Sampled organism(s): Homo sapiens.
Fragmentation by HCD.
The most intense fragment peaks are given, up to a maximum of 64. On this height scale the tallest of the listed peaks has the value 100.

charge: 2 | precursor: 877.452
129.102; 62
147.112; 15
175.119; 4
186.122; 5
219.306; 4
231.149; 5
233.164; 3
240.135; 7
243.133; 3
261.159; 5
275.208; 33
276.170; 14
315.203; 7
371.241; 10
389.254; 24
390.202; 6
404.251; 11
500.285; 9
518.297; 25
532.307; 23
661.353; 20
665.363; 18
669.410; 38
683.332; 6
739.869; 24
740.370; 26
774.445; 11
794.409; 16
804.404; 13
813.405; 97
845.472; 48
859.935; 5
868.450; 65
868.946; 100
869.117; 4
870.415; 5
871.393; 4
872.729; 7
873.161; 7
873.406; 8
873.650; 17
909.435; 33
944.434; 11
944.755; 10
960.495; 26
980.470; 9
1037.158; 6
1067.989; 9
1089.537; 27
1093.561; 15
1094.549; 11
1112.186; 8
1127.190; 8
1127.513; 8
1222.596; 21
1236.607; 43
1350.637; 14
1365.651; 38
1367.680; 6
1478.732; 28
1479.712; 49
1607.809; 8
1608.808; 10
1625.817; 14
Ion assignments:
y1 +K	147.112
y2 +K	275.208
y3 +E	404.251
y4 +Q	532.307
y5 +E	661.353
y6 +L	774.445
y7 +A	845.472
y8 +D	960.495
y9 +E	1089.537
y10 +F	1236.607
y11 +E	1365.651
y11++	683.332
y12 +I	1478.732
y12++	739.869
y13 +F	1625.817
y13++	813.405
b2 +KF	276.170
b3 +I	389.254
b4 +E	518.297
b5 +F	665.363
b6 +E	794.409
b7 +D	909.435
b8 +A	980.470
b9 +L	1093.561
b10 +E	1222.596
b11 +Q	1350.637
b12 +E	1479.712
b13 +K	1607.809
b13++	804.404
y1-H2O	129.102
b3-H2O	371.241
b4-H2O	500.285
precursor-H2O++	868.450
precursor-NH3++	868.946
internal FI-CO	233.164
internal IE	243.133
internal FI	261.159
internal FIE	390.202
y12++ iso1	740.370
b13 iso1	1608.808
Peptide candidates:
1) KFIEFEDALEQEKK [very high, 99%]
Modified residues: none
Elemental formula: C80H124N18O26
Calculated monoisotopic mass: 1752.8934 Da
Bonds covered: 13 of 13
From protein: C-Jun-amino-terminal kinase-interacting protein 3 (MAPK8IP3, Q9UPT6)
Species: Homo sapiens
Precursor neutral mass: 1752.889 Da
Residues whose order the peaks leave open: none